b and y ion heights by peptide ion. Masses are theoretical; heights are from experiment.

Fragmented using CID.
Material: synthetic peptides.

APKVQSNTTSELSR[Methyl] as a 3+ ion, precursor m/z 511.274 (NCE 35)
169.097 1 b2
189.135 7 y1
195.129 1 y3^2
198.634 1 b4^2
259.650 2 y4^2
276.167 18 y2
297.192 4 b3
303.166 10 y5^2
353.690 13 y6^2
363.201 7 b7^2
389.251 29 y3
396.261 12 b4
404.214 19 y7^2
413.725 18 b8^2
461.235 5 y8^2
464.248 34 b9^2
504.751 77 y9^2
518.293 24 y4
524.319 9 b5
568.781 2 y10^2
572.286 21 b11^2
605.325 100 y5
611.351 6 b6
618.315 3 y11^2
628.828 8 b12^2
672.344 9 b13^2
682.362 10 y12^2
706.373 31 y6
725.394 12 b7
730.889 8 y13^2
807.421 10 y7
826.442 7 b8
927.489 4 b9

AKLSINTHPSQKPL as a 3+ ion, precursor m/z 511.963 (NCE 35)
200.139 10 b2
229.155 11 y2
313.223 6 b3
314.195 1 b6^2
335.200 14 y6^2
357.250 3 y3
400.255 1 b4
403.730 3 y7^2
433.248 9 b8^2
485.308 2 y4
567.817 9 y10^2
572.340 2 y5
589.320 2 b11^2
611.333 33 y11^2
653.367 14 b12^2
667.875 100 y12^2
669.393 26 y6
701.894 3 b13^2
728.430 1 b7
865.489 6 b8

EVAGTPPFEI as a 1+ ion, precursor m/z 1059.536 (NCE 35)
505.266 2 y4
602.318 100 y5
703.366 3 y6
760.388 6 y7
799.398 3 b8
831.425 7 y8
928.441 12 b9

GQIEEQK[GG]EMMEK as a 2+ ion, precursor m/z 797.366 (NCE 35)
276.155 10 y2
299.171 10 b3
407.196 28 y3
428.214 9 b4
455.212 1 y6^2
519.241 2 y7^2
538.236 47 y4
557.257 8 b5
583.763 6 y8^2
594.272 2 b9^2
648.284 21 y9^2
667.279 52 y5
685.315 9 b6
704.826 100 y10^2
724.313 3 b11^2
768.855 13 y11^2
909.417 50 y6
927.453 20 b7
1037.475 37 y7
1056.496 23 b8
1166.518 56 y8
1187.536 22 b9
1295.561 62 y9
1318.577 25 b10
1408.645 16 y10
1447.619 27 b11

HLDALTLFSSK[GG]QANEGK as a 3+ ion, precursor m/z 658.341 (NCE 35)
204.134 14 y2
251.150 20 b2
259.632 1 y5^2
275.653 1 b5^2
323.661 4 y6^2
326.177 4 b6^2
333.177 12 y3
366.177 4 b3
382.719 7 b7^2
437.214 8 b4
444.730 17 y7^2
447.220 31 y4
456.253 14 b8^2
488.246 26 y8^2
499.769 18 b9^2
518.257 41 y5
531.762 44 y9^2
543.285 14 b10^2
550.298 26 b5
605.297 47 y10^2
646.315 81 y6
651.346 19 b6
661.839 1 y11^2
664.354 3 b11^2
712.362 12 y12^2
728.383 12 b12^2
764.430 100 b7
768.904 8 y13^2
804.423 21 y14^2
820.923 18 b14^2
861.936 91 y15^2
885.444 31 b15^2
888.453 20 y7
911.499 58 b8
913.955 21 b16^2
918.479 16 y16^2
975.485 25 y8
998.531 17 b9
1062.517 33 y9
1085.563 9 b10
1209.586 10 y10
1322.670 2 y11

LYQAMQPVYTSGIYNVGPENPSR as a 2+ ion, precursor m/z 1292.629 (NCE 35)
405.213 2 b3
473.247 9 y4
476.250 3 b4
602.289 1 y5
607.291 10 b5
699.342 20 y6
735.349 20 b6
756.363 91 y7
832.402 1 b7
855.432 20 y8
925.458 5 y17^2
931.471 11 b8
969.475 33 y9
989.487 4 y18^2
1055.007 3 y19^2
1090.526 5 y20^2
1094.534 17 b9
1132.538 45 y10
1154.555 10 y21^2
1195.582 11 b10
1236.087 1 y22^2
1245.622 6 y11
1302.644 20 y12
1339.635 3 b12
1389.676 31 y13
1452.719 17 b13
1490.723 38 y14
1615.782 10 b14
1653.787 39 y15
1729.825 5 b15
1752.855 3 y16
1828.894 31 b16
1849.908 100 y17
1885.915 8 b17
1977.966 12 y18

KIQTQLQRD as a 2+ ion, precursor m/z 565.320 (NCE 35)
242.186 9 b2
290.146 9 y2
370.245 4 b3
418.204 16 y3
444.730 2 y7^2
471.293 5 b4
498.801 56 b8^2
501.272 4 y8^2
531.289 29 y4
599.351 6 b5
659.347 18 y5
712.435 8 b6
760.395 62 y6
840.494 8 b7
888.453 100 y7
1001.537 54 y8

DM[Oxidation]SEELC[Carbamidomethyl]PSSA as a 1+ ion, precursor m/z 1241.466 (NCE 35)
361.172 2 y4
521.202 21 y5
608.187 3 b5
634.286 4 y6
721.271 11 b6
763.329 4 y7
881.302 100 b7
892.372 2 y8
978.354 3 b8
979.404 4 y9
1065.386 11 b9
1152.418 30 b10

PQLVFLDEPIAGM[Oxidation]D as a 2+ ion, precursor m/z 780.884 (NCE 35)
226.119 2 b2
281.080 4 y2
338.102 10 y3
339.203 11 b3
409.139 18 y4
438.271 26 b4
522.223 2 y5
585.340 27 b5
619.276 100 y6
698.424 42 b6
748.318 88 y7
813.451 37 b7
863.345 34 y8
942.493 90 b8
976.429 36 y9
1039.546 2 b9
1123.498 45 y10
1152.630 48 b10
1222.566 4 y11
1223.667 34 b11
1280.688 6 b12

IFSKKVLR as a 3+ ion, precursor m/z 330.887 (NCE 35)
175.119 13 y1
194.139 2 y3^2
258.187 3 y4^2
261.160 6 b2
288.203 6 y2
302.694 2 b5^2
322.234 10 y5^2
352.229 1 b6^2
365.750 56 y6^2
387.271 4 y3
408.771 4 b7^2
439.285 100 y7^2
515.366 3 y4

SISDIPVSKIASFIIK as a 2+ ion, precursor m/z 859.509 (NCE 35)
260.197 1 y2
288.155 1 b3
403.182 9 b4
516.266 4 b5
520.349 2 y4
599.838 1 b12^2
601.879 21 y11^2
607.381 4 y5
658.421 23 y12^2
673.372 2 b13^2
678.419 4 y6
712.388 2 b7
715.935 5 y13^2
759.451 18 y14^2
791.503 6 y7
815.993 3 y15^2
919.598 4 y8
927.515 2 b9
1006.630 7 y9
1040.599 2 b10
1105.698 3 y10
1111.636 3 b11
1198.668 2 b12
1202.751 100 y11
1315.835 3 y12
1345.736 3 b13
1458.820 5 b14
1517.894 3 y14
1571.904 4 b15

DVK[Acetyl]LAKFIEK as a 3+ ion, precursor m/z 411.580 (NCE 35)
215.103 6 b2
268.658 1 y4^2
332.705 2 y5^2
349.216 2 b6^2
368.224 3 y6^2
385.208 2 b3
389.239 3 y3
424.766 7 y7^2
509.818 100 y8^2
536.308 5 y4
559.353 2 y9^2
569.329 2 b5